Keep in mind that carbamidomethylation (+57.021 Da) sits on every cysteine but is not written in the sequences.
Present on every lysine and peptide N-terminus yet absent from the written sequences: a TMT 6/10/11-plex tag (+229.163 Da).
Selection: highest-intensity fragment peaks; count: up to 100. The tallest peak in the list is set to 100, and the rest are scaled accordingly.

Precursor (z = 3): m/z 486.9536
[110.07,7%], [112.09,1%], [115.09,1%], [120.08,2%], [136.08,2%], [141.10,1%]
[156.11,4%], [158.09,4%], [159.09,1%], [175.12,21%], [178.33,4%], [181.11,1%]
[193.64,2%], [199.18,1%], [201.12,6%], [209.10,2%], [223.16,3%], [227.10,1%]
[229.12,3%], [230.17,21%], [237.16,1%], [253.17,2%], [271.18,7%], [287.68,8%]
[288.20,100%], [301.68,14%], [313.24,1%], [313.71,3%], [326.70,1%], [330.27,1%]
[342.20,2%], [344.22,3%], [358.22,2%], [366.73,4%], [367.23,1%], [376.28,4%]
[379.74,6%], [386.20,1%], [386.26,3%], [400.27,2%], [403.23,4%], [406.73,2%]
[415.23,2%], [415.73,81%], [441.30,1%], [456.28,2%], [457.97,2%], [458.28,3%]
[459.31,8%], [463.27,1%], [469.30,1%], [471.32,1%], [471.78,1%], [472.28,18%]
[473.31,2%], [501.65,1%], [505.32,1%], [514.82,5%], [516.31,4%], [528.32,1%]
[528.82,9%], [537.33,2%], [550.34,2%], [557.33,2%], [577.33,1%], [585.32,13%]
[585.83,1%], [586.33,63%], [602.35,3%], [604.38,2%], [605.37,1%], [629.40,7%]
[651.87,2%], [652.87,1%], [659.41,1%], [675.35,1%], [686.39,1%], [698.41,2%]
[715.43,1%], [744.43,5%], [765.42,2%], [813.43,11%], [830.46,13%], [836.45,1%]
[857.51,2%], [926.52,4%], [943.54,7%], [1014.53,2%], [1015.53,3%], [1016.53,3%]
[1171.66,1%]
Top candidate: RSEIDLLDIR, 99%
Precursor error: -1.0 ppm | Matched intensity: 78% | Bonds covered: 9 of 9 | Source protein: Annexin A3 (ANXA3, P12429) | Neutral mass: 1457.839 Da | Cleavage: one end was not made by the enzyme
Fragment matches: 175.12 [y1], 288.20 [y2], 403.23 [y3], 516.31 [y4], 629.40 [y5], 744.43 [y6], 857.51 [y7], 193.64 [b1^2], 473.31 [b2], 237.16 [b2^2], 602.35 [b3], 301.68 [b3^2], 715.43 [b4], 358.22 [b4^2], 830.46 [b5], 415.73 [b5^2], 943.54 [b6], 472.28 [b6^2], 528.82 [b7^2], 1171.66 [b8], 586.33 [b8^2], 158.09 [y1-NH3], 271.18 [y2-NH3], 386.20 [y3-NH3], 456.28 [b2-NH3], 585.32 [b3-NH3], 698.41 [b4-NH3], 813.43 [b5-NH3], 406.73 [b5-H2O^2], 926.52 [b6-NH3], 463.27 [b6-H2O^2], 577.33 [b8-H2O^2], 201.12 [int(ID-CO)], 229.12 [int(ID)], 342.20 [int(IDL)], 112.09 [imm(R-NH3)], 230.17 [cleaved tag]

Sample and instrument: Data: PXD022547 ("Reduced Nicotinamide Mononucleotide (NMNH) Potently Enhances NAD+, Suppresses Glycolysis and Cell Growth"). Organism(s): Homo sapiens. Sample conditions: material: cultured cells. Peptides were generated by digestion with trypsin. Acquisition: HCD on Orbitrap Fusion Lumos.